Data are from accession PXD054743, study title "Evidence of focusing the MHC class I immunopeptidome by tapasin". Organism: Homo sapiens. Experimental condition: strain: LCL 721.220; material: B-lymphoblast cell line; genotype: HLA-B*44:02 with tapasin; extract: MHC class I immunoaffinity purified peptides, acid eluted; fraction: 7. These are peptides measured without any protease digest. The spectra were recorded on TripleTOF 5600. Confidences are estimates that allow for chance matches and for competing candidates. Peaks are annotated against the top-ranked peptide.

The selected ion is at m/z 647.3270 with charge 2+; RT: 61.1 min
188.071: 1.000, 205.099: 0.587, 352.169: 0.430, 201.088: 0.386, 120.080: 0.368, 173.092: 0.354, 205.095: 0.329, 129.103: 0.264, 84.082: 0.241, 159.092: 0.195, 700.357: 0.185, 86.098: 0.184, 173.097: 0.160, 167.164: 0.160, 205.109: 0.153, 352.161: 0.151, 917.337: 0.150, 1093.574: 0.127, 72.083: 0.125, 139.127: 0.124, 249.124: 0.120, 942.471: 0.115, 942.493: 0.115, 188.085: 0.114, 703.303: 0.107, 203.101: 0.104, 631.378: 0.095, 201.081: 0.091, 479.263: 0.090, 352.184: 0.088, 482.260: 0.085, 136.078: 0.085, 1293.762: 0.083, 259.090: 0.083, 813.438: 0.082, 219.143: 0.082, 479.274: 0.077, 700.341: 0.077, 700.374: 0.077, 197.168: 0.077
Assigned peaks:
immonium K-NH3 84.082
immonium L/I 86.098
immonium F 120.080
immonium W 159.092
a2 173.092
b2 201.088
y1 205.099
y2 352.169
b6 700.357
b7 813.438
b8 942.471
y8 1093.574
Proposed sequence: AEEEKILEFW
Probability correct: 99%
Modifications: none; Elemental formula: C61H88N12O19; Calculated mass: 1292.6289 Da; Mass error: +8.2 ppm; Bonds covered: 5 of 9; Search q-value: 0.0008; Stretches of unproven order: A1-E2, E3-I6